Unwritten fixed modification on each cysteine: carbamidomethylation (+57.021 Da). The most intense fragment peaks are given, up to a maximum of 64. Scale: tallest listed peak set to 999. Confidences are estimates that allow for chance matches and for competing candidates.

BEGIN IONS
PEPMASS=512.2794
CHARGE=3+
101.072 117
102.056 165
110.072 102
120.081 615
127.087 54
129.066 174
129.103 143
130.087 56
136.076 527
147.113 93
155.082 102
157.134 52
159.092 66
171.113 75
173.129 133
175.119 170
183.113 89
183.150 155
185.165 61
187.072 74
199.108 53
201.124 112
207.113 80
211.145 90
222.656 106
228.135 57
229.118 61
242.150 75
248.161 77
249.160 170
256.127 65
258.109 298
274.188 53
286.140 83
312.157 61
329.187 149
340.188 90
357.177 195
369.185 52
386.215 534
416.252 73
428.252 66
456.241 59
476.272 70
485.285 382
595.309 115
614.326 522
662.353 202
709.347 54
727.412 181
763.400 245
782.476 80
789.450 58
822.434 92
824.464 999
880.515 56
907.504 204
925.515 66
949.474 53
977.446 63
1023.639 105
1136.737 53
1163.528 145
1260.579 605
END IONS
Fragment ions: y1 +R (175.119) | y4 +GGP (386.215) | y5 +V (485.285) | y6 +E (614.326) | y7 +L (727.412) | y8 +P (824.464) | y9 +T (925.515) | b2 +AG (129.066) | b3 +E (258.109) | b4 +V (357.177) | y4-NH3 (369.185) | y9-H2O (907.504) | a2 (101.072) | internal GP-CO (127.087) | internal GP (155.082) | internal PT-CO (171.113) | internal PL-CO (183.150) | internal GE (187.072) | internal PT (199.108) | internal EV-CO (201.124) | internal PL (211.145) | internal EV (229.118) | internal GEV (286.140) | internal PLE (340.188) | imm(E) (102.056)
Shortlist:
1. AGEVVGPTPLEVGGPR (confidence 99%)
Modifications: none; Molecular formula: C67H111N19O22; Matched intensity: 50%; Residues whose order the peaks leave open: A1-G2, V5-P7, G13-P15

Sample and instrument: Organism(s): Trypanosoma brucei. Sample details: material: cells; time: bloodstream form. Protein digestion was performed with trypsin. Acquisition was done on Q Exactive. Fragment peaks have been charge-reduced to 1+ wherever their charge could be determined.